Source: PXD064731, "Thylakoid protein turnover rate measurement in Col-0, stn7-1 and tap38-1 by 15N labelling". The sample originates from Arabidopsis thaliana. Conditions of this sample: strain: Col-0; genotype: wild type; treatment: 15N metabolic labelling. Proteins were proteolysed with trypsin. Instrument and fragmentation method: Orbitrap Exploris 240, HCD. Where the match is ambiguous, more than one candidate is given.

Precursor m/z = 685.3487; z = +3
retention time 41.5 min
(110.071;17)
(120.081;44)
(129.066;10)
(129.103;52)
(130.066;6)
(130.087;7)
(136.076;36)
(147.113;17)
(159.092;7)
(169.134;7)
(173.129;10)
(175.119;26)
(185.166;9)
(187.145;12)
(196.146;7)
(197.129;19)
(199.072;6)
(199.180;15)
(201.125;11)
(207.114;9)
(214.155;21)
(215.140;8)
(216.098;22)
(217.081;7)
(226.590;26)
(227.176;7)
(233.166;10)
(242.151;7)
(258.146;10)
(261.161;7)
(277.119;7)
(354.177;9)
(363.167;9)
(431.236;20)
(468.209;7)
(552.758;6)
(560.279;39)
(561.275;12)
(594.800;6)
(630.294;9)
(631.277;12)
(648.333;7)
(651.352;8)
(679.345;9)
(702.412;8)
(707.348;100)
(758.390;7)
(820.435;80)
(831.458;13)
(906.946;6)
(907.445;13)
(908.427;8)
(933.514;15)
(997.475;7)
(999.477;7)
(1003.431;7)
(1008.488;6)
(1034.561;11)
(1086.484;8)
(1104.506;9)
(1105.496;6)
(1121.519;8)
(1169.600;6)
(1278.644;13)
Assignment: QLENYKN[Deamidated]ETILFEQQR
Confidence in the match: 95%
Competing matches: none found
Modified residues: deamidation on N7; Molecular formula: C90H140N24O31; Monoisotopic mass: 2053.0116 Da; Error: +6.1 ppm; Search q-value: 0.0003; From protein: ATP synthase subunit b, chloroplastic (atpF, P56759); Residues: 120-135; Species: Arabidopsis thaliana; Neutral mass: 2053.024 Da
Fragment annotation:
y5: 707.348
y6: 820.435
F immonium: 120.081
y4: 560.279
Y immonium: 136.076
y1: 175.119
a2: 214.155
y3: 431.236
int(TI-18): 197.129
int(IL-28): 199.180
y7: 933.514
y14(2+)+i: 907.445
y10: 1278.644
int(TI-28): 187.145
b5-17: 631.277
y8: 1034.561
int(LF-28): 233.166
y5(2+): 354.177
b5-18: 630.294
parent-18(3+): 679.345
int(TI): 215.140
b9: 1121.519
b8-17: 1003.431
int(LF): 261.161
int(IL): 227.176
b4-17: 468.209
int(FE): 277.119
b2: 242.151
b6-18: 758.390
y14(2+): 906.946